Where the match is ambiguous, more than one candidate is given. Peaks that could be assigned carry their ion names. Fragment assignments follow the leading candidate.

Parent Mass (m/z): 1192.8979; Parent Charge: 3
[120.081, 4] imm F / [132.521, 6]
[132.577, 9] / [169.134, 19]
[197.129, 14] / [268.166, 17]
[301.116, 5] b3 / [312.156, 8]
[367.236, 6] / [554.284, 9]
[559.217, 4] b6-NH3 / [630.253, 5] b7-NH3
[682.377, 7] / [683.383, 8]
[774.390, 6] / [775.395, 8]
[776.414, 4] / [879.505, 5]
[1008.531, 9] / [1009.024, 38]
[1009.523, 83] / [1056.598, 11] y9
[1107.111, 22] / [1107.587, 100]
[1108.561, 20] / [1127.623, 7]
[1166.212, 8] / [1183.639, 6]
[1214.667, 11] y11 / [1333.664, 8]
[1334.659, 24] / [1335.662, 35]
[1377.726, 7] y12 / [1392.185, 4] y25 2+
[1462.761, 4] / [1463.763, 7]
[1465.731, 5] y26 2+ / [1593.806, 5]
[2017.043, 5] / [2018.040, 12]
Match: EGNFGAAFGNVDENM(+15.99)LEGFALYGTPEEVVEKVK
Estimated probability: 60%
Not ruled out: another sequence or form, probability 40%
Observed mass: 3575.672 Da

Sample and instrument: Species in the dataset: Nitratidesulfovibrio vulgaris str. Hildenborough and Methanococcus maripaludis S2. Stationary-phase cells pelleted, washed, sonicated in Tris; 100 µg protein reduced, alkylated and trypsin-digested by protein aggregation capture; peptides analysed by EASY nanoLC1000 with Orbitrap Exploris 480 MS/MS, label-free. Sample details: treatment: monoculture; material: whole cells; medium: CCMA medium, anaerobic, 37 °C; time: stationary phase. The digest was prepared with trypsin. Mass spectrometer Orbitrap Exploris 480, fragmentation HCD.